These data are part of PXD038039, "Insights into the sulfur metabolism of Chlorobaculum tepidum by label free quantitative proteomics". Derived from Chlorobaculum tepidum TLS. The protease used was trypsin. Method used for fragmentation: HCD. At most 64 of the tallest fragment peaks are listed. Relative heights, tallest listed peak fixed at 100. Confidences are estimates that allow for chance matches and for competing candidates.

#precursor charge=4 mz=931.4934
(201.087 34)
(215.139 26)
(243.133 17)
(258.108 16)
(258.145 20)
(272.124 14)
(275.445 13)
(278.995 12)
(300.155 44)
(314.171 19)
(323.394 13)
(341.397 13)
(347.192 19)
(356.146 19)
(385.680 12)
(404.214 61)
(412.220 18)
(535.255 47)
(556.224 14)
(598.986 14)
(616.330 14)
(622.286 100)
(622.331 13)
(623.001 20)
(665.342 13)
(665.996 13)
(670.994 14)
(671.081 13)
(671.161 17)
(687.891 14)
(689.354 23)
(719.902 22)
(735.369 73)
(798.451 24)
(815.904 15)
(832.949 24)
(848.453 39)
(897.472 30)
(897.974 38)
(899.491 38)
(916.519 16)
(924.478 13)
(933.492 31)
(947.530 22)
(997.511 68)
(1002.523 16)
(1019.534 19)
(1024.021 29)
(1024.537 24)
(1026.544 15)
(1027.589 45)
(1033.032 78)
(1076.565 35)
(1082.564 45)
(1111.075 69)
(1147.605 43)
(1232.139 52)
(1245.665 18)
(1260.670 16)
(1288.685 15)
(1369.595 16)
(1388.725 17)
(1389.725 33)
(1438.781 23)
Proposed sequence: TALRNELTKPVNTPEEAEAVGIELAEVLLSMGAEK - very strong
Modified residues: none; Chemical formula: C161H272N42O56S; Calculated monoisotopic mass: 3721.9448 Da; Precursor mass error: -0.1 ppm; Explained intensity: 76%; Bonds covered: 22 of 34; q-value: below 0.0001
Assignments:
(201.087 34) "internal EA"
(215.139 26) "internal LT"
(243.133 17) "internal EL"
(258.108 16) "internal GAE"
(258.145 20) "y2-H2O"
(272.124 14) "internal AEA"
(275.445 13) "unknown"
(278.995 12) "unknown"
(300.155 44) "internal EAV"
(314.171 19) "internal ELA"
(323.394 13) "unknown"
(341.397 13) "unknown"
(347.192 19) "y3"
(356.146 19) "internal PEE"
(385.680 12) "unknown"
(404.214 61) "y4"
(412.220 18) "internal PVNT"
(535.255 47) "y5"
(556.224 14) "internal PEEAE"
(598.986 14) "unknown"
(616.330 14) "unknown"
(622.286 100) "y6"
(622.331 13) "b17+++"
(623.001 20) "unknown"
(665.342 13) "b18+++"
(665.996 13) "unknown"
(670.994 14) "unknown"
(671.081 13) "unknown"
(671.161 17) "unknown"
(687.891 14) "unknown"
(689.354 23) "unknown"
(719.902 22) "b13++"
(735.369 73) "y7"
(798.451 24) "b7"
(815.904 15) "unknown"
(832.949 24) "b15++"
(848.453 39) "y8"
(897.472 30) "b16++"
(897.974 38) "b16++ isotope"
(899.491 38) "b8"
(916.519 16) "unknown"
(924.478 13) "b17-NH3++"
(933.492 31) "unknown"
(947.530 22) "y9"
(997.511 68) "b18++"
(1002.523 16) "unknown"
(1019.534 19) "unknown"
(1024.021 29) "b19-H2O++"
(1024.537 24) "unknown"
(1026.544 15) "unknown"
(1027.589 45) "b9"
(1033.032 78) "b19++"
(1076.565 35) "y10"
(1082.564 45) "b20++"
(1111.075 69) "b21++"
(1147.605 43) "y11"
(1232.139 52) "b23++"
(1245.665 18) "unknown"
(1260.670 16) "unknown"
(1288.685 15) "b24++"
(1369.595 16) "unknown"
(1388.725 17) "b26++"
(1389.725 33) "y13"
(1438.781 23) "unknown"